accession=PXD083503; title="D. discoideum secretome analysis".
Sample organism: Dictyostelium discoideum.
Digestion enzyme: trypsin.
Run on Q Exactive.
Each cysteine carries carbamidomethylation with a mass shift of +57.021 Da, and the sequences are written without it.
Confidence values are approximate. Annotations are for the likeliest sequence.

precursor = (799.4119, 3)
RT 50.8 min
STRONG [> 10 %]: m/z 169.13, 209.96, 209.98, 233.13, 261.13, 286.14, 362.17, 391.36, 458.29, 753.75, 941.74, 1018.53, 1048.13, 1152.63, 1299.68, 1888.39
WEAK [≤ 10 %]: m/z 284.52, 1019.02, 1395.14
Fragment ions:
mz,ion
458.29,y4
1152.63,y10
1299.68,y11
261.13,b2
362.17,b3
233.13,a2
286.14,TPS internal
Interpretation: M[Oxidation]ITPSLFQYFYQTSSKPLTK (prob. 90%)
Modified residues: oxidation on M1
Elemental formula: C112H170N24O32S
Theoretical neutral mass: 2395.2134 Da
Mass error: +0.2 ppm
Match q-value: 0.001
Source protein: Protein psiH (psiH, Q94494)
Location: 81-100
Organism: Dictyostelium discoideum
Measured neutral mass: 2395.214 Da